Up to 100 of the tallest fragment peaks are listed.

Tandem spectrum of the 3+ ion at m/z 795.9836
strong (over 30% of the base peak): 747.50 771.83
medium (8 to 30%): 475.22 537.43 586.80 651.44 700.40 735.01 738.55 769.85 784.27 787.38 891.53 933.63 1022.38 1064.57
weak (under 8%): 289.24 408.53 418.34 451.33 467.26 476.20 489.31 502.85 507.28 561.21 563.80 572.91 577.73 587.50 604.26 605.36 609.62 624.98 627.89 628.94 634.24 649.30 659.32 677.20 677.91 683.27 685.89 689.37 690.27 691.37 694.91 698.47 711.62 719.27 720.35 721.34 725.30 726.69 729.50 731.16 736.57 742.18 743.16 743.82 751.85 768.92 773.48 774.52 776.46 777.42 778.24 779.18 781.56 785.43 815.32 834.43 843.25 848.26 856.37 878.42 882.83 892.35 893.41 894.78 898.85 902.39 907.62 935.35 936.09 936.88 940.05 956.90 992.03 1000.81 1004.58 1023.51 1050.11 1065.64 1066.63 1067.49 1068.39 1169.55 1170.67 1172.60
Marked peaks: {"y3+ +GGR": 289.24, "y5+ +GE": 475.22, "y6+ +E": 604.26, "y7+ +D": 719.27, "y8+ +E": 848.26, "y9+ +S": 935.35, "y13++": 747.50, "b2+ +[TMTpro]-IA": 489.31, "b3+ +C[Carbamidomethyl]": 649.30, "b5+ +DE": 893.41, "b6+ +E": 1022.38, "b7+ +F": 1169.55, "b10++ +S[Phospho]DS": 769.85, "y13-H2O++ or y13-NH3++": 738.55, "y5+ iso1": 476.20, "b6+ iso1": 1023.51}
Match: [TMTpro]-IAC[Carbamidomethyl]DEEFS[Phospho]DSEDEGEGGR
Assignment confidence: probable
Other candidates: [TMTpro]-IAC[Carbamidomethyl]DEEFSDS[Phospho]EDEGEGGR [unlikely]
Positional isomers that this scan does not fully resolve.
Mods: a TMTpro tag on the N-terminus, carbamidomethylation on C3 and phosphorylation on S8 | Formula: C86[13C]7H142N23[15N]2O44PS | Calculated monoisotopic mass: 2384.9276 Da | Share of listed intensity explained: 30% | Bonds covered: 11 of 17 | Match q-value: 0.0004 | Protein: Histone deacetylase 2 (Hdac2, P70288) | Residues: 415-432 | Observed mass: 2384.929 Da

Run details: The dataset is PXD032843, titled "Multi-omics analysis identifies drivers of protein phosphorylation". The sample was prepared from Mus musculus. The proteins were cleaved with trypsin. How were the ions fragmented? By CID. Fragment masses are of low resolution, good to about 0.5 m/z.